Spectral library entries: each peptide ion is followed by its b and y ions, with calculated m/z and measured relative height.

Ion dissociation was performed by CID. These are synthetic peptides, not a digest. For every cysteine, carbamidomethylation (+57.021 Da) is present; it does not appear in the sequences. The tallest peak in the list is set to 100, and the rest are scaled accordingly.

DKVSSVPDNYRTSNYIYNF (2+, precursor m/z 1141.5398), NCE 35
[1666.7496,100.0][y13] [1084.0264,43.0][y18++] [1059.0004,36.0][b18++] [616.3301,27.0][b6] [920.4149,24.0][y7]
[1001.9789,24.0][b17++] [1454.6699,22.0][y11] [828.4098,11.0][b8] [1939.8821,9.0][y16] [1177.5636,6.0][y9]
[517.2617,5.0][b5] [863.9052,5.0][b15++] [1726.8031,5.0][b15] [1765.8180,5.0][y14] [1839.8872,5.0][b16]
[1261.6172,4.0][b11] [1340.6270,4.0][y10] [1563.7397,4.0][b14] [1852.8501,4.0][y15] [343.1976,3.0][b3]
[430.2296,3.0][b4] [1105.5160,3.0][b10] [443.1925,2.0][y3] [556.2766,2.0][y4] [725.3521,2.0][b13++]
[833.3828,2.0][y6] [942.4527,2.0][b9] [970.4447,2.0][y16++] [1019.9789,2.0][y17++] [1362.6648,2.0][b12]
[1449.6969,2.0][b13] [1569.6969,2.0][y12] [589.2855,1.0][y9++] [713.3828,1.0][b7] [719.3399,1.0][y5]
[727.8386,1.0][y11++] [782.3735,1.0][b14++] [1021.4625,1.0][y8]

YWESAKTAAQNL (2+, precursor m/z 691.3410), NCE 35
[625.7936,100.0][b11++] [1032.5320,53.4][y10] [1136.5371,46.6][b10] [617.3253,42.0][y6] [937.4414,39.8][b8]
[745.4203,38.6][y7] [903.4894,37.5][y9] [350.1499,35.2][b2] [637.2617,34.1][b5] [1008.4785,26.1][b9]
[445.2405,19.3][y4] [568.7722,15.9][b10++] [246.1448,14.8][y2] [816.4574,14.8][y8] [479.1925,13.6][b3]
[609.8093,11.4][y11++] [866.4043,10.2][b7] [374.2034,9.1][y3] [516.2776,9.1][y5] [765.3566,9.1][b6]
[566.2245,8.0][b4] [504.7429,6.8][b9++] [373.2138,3.4][y7++] [469.2243,3.4][b8++] [433.7058,2.3][b7++]
[452.2484,2.3][y9++] [383.1819,1.1][b6++] [1218.6113,1.1][y11]

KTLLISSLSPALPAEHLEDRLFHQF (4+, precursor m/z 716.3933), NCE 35
[819.9048,100.0][y13++] [960.4918,99.0][y16++] [1004.0078,25.0][y17++] [943.5823,20.0][b9] [857.1428,13.0][b23+++]
[911.9654,13.0][y15++] [876.4468,12.0][y14++] [856.5502,11.0][b8] [1111.6721,8.0][b11] [569.4021,7.0][b5]
[584.6337,6.0][y14+++] [962.4843,6.0][y7] [556.3397,5.0][b11++] [743.4662,5.0][b7] [656.4341,4.0][b6]
[671.3386,4.0][y10++] [951.0408,4.0][b18++] [456.3181,3.0][b4] [612.8817,3.0][b12++] [661.4081,3.0][b13++]
[771.3784,3.0][y12++] [811.4564,3.0][b22+++] [1224.7562,3.0][b12] [481.7458,2.0][y7++] [520.8212,2.0][b10++]
[634.3629,2.0][b18+++] [736.3796,2.0][y19+++] [765.3903,2.0][y20+++] [878.4744,2.0][y23+++] [1008.5543,2.0][b19++]
[1060.5498,2.0][y18++] [1147.5818,2.0][y20++] [672.7053,1.0][b19+++] [803.0850,1.0][y21+++] [847.4573,1.0][y6]

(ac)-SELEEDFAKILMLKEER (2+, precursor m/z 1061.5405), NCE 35
[918.5077,100.0][y7] [1031.5918,87.0][y8] [1159.6868,60.0][y9] [805.4236,50.0][y6] [1230.7239,48.0][y10]
[689.3998,35.0][y11++] [932.4979,32.0][y15++] [674.3832,28.0][y5] [501.2191,26.0][b4] [1377.7922,26.0][y11]
[1204.5732,21.0][b10] [561.2991,20.0][y4] [372.1765,18.0][b3] [1492.8192,18.0][y12] [745.2886,17.0][b6]
[746.9133,17.0][y12++] [892.3571,13.0][b7] [1621.8618,13.0][y13] [615.8655,12.0][y10++] [630.2617,11.0][b5]
[875.9558,11.0][y14++] [963.3942,10.0][b8] [433.2041,9.0][y3] [811.4346,9.0][y13++] [1317.6572,7.0][b11]
[1750.9044,7.0][y14] [304.1616,6.0][y2] [580.3470,4.0][y9++] [1689.8768,4.0][b14] [1818.9194,4.0][b15]
[1947.9619,4.0][b16] [997.0192,3.0][y16++] [1561.7819,3.0][b13] [781.3945,2.0][b13++] [1448.6978,2.0][b12]
[909.9633,1.0][b15++] [974.4846,1.0][b16++]

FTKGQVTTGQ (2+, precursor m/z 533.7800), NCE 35
[661.3668,100.0][b6] [406.1932,79.0][y4] [762.4145,44.0][b7] [505.2617,38.0][y5] [863.4622,35.0][b8]
[920.4836,35.0][b9] [562.2984,33.0][b5] [818.4366,31.0][y8] [305.1456,27.0][y3] [204.0979,26.0][y2]
[690.3417,19.0][y7] [434.2398,11.0][b4] [249.1234,10.0][b2] [377.2183,9.0][b3] [460.7455,6.0][b9++]
[633.3203,4.0][y6] [919.4843,4.0][y9] [432.2347,3.0][b8++] [409.7220,2.0][y8++] [381.7109,1.0][b7++]

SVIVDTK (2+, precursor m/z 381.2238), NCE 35
[575.3399,100.0][y5] [187.1077,32.0][b2] [462.2558,13.0][y4] [248.1605,8.0][y2] [300.1918,7.0][b3]
[288.1736,5.0][y5++] [514.2871,5.0][b5] [363.1874,2.0][y3] [399.2602,1.0][b4]

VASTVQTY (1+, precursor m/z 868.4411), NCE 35
[687.3672,100.0][b7] [586.3195,56.6][b6] [411.1874,48.2][y3] [458.2609,45.8][b5] [698.3356,19.3][y6]
[359.1925,10.8][b4] [510.2558,8.4][y4] [611.3035,7.2][y5] [769.3727,2.4][y7]

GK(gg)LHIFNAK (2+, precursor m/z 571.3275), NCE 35
[729.4042,100.0][y6] [842.4883,86.0][y7] [479.2613,81.0][y4] [542.8167,69.0][y8++] [663.3937,55.0][b5]
[592.3453,53.0][y5] [995.5421,41.0][b8] [550.3096,39.0][b4] [413.2507,37.0][b3] [810.4621,23.0][b6]
[300.1666,19.0][b2] [924.5050,19.0][b7] [332.1928,18.0][y3] [498.2747,15.0][b8++] [218.1499,11.0][y2]
[421.7478,7.0][y7++] [462.7561,6.0][b7++] [365.2057,4.0][y6++] [296.6763,2.0][y5++] [405.7347,2.0][b6++]
[275.6584,1.0][b4++]

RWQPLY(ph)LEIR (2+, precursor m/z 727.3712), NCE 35
[983.4962,100.0][y7] [1166.5394,66.0][b8] [471.2463,49.0][b3] [288.2030,45.0][y2] [1279.6235,20.0][b9]
[343.1877,19.0][b2] [924.4128,14.0][b6] [681.3831,12.0][b5] [443.7253,10.0][y6++] [1297.6340,10.0][y9]
[1037.4968,9.0][b7] [530.3297,8.0][y4] [640.3154,5.0][b9++] [773.3593,5.0][y5] [417.2456,4.0][y3]
[462.7100,4.0][b6++] [1111.5547,3.0][y8] [583.7734,2.0][b8++] [649.3207,2.0][y9++] [886.4434,2.0][y6]
[519.2521,1.0][b7++] [568.2991,1.0][b4]